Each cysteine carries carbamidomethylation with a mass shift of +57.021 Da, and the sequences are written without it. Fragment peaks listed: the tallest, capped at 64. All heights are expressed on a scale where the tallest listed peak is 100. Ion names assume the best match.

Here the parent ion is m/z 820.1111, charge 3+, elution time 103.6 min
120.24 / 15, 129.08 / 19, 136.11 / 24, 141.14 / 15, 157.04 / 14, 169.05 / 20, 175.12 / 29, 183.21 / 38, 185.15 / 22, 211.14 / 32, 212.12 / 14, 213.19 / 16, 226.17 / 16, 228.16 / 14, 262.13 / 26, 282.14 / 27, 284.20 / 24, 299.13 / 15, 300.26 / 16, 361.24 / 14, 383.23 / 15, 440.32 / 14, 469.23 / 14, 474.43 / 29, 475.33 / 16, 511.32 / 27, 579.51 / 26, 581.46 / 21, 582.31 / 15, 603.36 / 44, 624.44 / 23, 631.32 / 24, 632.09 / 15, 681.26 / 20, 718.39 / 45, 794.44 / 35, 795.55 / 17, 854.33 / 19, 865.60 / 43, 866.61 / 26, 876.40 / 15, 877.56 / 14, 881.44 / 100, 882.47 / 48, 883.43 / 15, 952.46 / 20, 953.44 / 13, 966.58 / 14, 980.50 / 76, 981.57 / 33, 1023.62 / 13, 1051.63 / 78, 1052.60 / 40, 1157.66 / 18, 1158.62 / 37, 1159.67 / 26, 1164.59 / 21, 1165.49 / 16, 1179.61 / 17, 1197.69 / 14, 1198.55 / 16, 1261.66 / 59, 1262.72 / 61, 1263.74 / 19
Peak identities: y1 +R = 175.12, y2 +S = 262.13, y3 +V = 361.24, y4 +L = 474.43, y5 +E = 603.36, y6 +D = 718.39, y7 +Y = 881.44, y8 +V = 980.50, y9 +A = 1051.63, y10 +L = 1164.59, y11 +P = 1261.66, y11++ = 631.32, b2 +KP = 226.17, b5 +DAV = 511.32, b6 +L = 624.44, b7 +G = 681.26, b8 +L = 794.44, b9 +A = 865.60, b10 +T = 966.58, b11 +G = 1023.62, b13 +SS = 1197.69, b13-H2O = 1179.61, immonium Y = 136.11, b8 13C = 795.55, b9 13C = 866.61, y7 13C = 882.47, y8 13C = 981.57, y9 13C = 1052.60, y10 13C = 1165.49
Interpretation: KPDAVLGLATGSSPLAVYDELVSR
Match confidence: 0.99
Molecular formula: C109H180N28O36
Calculated mass: 2457.3115 Da
Precursor error: -0.0 ppm
Cleavages seen: 19 of 23
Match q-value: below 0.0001
Species: Mycolicibacterium smegmatis
Order not shown by the fragments: K1-P2, D3-V5

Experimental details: The sample originates from Mycolicibacterium smegmatis. Proteins were subjected to digestion with trypsin. These spectra were measured on Orbitrap Fusion. Low-resolution MS/MS; allow 0.5 m/z on fragment masses.